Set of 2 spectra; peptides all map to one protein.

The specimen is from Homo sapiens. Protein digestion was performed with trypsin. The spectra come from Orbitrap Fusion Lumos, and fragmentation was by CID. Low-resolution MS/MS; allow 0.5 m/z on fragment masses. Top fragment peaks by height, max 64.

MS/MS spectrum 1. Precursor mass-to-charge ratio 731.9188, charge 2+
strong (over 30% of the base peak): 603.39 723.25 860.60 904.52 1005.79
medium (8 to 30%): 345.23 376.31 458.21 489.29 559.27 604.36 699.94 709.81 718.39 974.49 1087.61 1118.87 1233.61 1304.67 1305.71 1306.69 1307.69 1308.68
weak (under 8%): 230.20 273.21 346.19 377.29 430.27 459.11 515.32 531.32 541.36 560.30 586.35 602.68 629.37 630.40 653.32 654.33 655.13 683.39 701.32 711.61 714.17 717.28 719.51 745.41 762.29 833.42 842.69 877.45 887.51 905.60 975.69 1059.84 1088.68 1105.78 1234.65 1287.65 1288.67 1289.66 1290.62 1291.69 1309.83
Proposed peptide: [TMT6plex]-DLTWDNLK[TMT6plex], very high
Labelled peaks:
345.23,b1
376.31,y1
377.29,y1 isotope
430.27,a2
458.21,b2
459.11,b2 isotope
489.29,y2
531.32,a3
541.36,b3-18
559.27,b3
560.30,b3 isotope
586.35,y3-17
603.39,y3
604.36,y3 isotope
701.32,y4-17
718.39,y4
719.51,y4 isotope
723.25,precursor-18(2+)
745.41,b4
860.60,b5
887.51,y5-17
904.52,y5
905.60,y5 isotope
974.49,b6
1005.79,y6
1087.61,b7
1088.68,b7 isotope
1118.87,y7

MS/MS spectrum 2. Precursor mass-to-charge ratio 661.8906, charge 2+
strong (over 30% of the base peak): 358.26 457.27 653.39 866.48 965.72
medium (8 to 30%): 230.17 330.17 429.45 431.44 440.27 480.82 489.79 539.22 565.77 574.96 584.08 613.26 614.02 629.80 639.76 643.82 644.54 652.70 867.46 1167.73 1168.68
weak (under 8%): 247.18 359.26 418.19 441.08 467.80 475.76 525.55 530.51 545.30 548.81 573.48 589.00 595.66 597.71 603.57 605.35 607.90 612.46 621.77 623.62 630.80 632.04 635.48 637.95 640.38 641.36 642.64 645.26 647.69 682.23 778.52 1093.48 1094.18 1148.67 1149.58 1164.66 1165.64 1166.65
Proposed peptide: [TMT6plex]-QVPSHTVVAR, very high
Labelled peaks:
330.17,a1
358.26,b1
359.26,b1 isotope
429.45,a2
440.27,b2-17
441.08,b2-17 isotope
457.27,b2
489.79,b7(2+)
545.30,y5
574.96,b9(2+)
613.26,a4
641.36,b4
652.70,precursor-18(2+)
778.52,b5
866.48,y8
867.46,y8 isotope
965.72,y9
1148.67,b9
1149.58,b9 isotope

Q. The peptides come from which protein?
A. Serotransferrin (TF, P02787).

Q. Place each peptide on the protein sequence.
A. QVPSHTVVAR (264-273), DLTWDNLK (457-464).

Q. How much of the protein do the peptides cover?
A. The peptides cover 18 of the 698 residues, i.e. 3%.